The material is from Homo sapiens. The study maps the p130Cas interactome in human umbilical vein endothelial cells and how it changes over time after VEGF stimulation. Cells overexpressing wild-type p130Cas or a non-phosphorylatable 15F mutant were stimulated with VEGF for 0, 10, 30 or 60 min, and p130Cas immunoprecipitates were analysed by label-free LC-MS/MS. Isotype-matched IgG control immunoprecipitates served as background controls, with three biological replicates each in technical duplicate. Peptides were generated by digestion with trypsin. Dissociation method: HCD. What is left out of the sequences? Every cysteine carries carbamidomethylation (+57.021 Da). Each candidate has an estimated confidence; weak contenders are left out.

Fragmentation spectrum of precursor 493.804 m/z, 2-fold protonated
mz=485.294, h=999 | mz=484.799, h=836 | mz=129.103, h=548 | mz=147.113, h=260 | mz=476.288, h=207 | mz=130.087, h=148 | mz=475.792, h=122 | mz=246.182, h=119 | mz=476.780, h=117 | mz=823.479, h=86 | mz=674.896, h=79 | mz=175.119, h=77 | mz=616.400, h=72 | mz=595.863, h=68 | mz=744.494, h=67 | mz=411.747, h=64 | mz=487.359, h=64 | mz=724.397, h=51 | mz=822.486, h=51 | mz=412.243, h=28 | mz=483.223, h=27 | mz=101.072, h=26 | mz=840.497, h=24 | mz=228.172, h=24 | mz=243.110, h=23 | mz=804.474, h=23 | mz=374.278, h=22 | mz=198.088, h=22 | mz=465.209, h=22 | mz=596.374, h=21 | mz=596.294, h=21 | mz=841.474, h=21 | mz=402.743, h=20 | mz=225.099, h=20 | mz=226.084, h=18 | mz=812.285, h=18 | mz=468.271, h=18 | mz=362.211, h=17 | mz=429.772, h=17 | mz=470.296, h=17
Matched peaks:
147.113,y1 +K
246.182,y2 +V
374.278,y3 +K
487.359,y4 +L
616.400,y5 +E
744.494,y6 +K
429.772,y7++ +N
243.110,b2 +QN
840.497,b7
129.103,y1-H2O
130.087,y1-NH3
228.172,y2-H2O
225.099,b2-H2O
226.084,b2-NH3
483.223,b4-NH3
724.397,b6-NH3
362.211,b6-H2O++
822.486,b7-H2O
823.479,b7-NH3
411.747,b7-H2O++
412.243,b7-NH3++
101.072,a1
484.799,prec-H2O++
485.294,prec-NH3++
470.296,int ELKV
Candidate sequences:
1. QNKELKVK | near certain
PTMs: none
Elemental formula: C43H79N13O13
Matched intensity: 81%
Cleavages seen: 7 of 7
Species: Homo sapiens
Observed mass: 985.593 Da